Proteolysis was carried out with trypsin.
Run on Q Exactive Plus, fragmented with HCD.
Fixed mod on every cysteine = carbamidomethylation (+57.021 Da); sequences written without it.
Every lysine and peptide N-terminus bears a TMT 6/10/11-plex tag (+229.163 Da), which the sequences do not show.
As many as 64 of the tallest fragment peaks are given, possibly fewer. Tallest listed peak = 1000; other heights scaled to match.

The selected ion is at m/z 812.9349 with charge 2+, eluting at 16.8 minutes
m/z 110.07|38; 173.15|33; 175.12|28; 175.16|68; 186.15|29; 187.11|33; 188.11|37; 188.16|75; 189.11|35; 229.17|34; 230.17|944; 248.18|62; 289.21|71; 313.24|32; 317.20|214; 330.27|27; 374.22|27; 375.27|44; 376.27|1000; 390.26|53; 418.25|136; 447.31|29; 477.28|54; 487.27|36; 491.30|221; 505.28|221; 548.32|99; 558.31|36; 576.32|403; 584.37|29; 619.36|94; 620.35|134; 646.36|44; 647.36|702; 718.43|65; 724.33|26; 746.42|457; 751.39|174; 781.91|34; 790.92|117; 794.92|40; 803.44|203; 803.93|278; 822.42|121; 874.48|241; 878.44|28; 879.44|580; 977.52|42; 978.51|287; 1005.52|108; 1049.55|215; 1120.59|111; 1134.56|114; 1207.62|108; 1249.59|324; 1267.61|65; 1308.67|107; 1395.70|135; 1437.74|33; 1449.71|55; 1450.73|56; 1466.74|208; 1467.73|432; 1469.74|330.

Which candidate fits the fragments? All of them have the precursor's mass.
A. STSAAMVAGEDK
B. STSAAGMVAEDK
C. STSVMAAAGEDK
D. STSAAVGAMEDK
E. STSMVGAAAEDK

D

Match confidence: firm
Fragment ions: 376.27 y1 +K, 491.30 y2 +D, 620.35 y3 +E, 751.39 y4 +M, 822.42 y5 +A, 879.44 y6 +G, 978.51 y7 +V, 1049.55 y8 +A, 1120.59 y9 +A, 1207.62 y10 +S, 1308.67 y11 +T, 317.20 b1 +S, 418.25 b2 +T, 505.28 b3 +S, 576.32 b4 +A, 647.36 b5 +A, 746.42 b6 +V, 803.44 b7 +G, 874.48 b8 +A, 1005.52 b9 +M, 1134.56 b10 +E, 1249.59 b11 +D, 487.27 b3-H2O, 558.31 b4-H2O, 289.21 a1, 390.26 a2, 477.28 a3, 548.32 a4, 619.36 a5, 718.43 a6, 977.52 a9, 803.93 parent-H2O^2+, 230.17 cleaved tag